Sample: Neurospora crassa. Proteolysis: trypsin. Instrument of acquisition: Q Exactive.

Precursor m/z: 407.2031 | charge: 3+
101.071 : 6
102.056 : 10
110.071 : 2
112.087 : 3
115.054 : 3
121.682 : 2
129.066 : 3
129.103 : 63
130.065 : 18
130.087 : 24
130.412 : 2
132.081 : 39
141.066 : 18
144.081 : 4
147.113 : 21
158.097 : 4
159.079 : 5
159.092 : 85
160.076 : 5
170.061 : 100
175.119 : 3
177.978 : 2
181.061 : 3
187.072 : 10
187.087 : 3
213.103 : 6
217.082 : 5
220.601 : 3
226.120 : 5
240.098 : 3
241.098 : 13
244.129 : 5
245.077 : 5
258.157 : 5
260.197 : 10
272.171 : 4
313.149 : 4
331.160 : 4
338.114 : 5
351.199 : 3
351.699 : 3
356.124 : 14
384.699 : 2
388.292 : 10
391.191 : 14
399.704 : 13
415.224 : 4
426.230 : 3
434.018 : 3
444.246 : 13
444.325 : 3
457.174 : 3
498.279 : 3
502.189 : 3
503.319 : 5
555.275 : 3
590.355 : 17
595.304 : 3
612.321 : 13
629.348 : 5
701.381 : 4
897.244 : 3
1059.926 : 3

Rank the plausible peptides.
1. WADEQSDKIK (confident, 99%)

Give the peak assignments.
159.09 imm(W); 129.10 y1-H2O; 130.09 y1-NH3; 147.11 y1; 590.36 y5; 444.25 internal SDKI; 260.20 y2; 102.06 imm(E); 388.29 y3; 101.07 imm(Q); 503.32 y4; 701.38 y6-NH3; 415.22 y7-H2O++; 313.15 internal SDK-H2O; 331.16 internal SDK; 502.19 b4; 351.20 y6-NH3++

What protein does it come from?
ATP synthase subunit 4, mitochondrial (atp-3, Q7SE71), residues 113 to 122.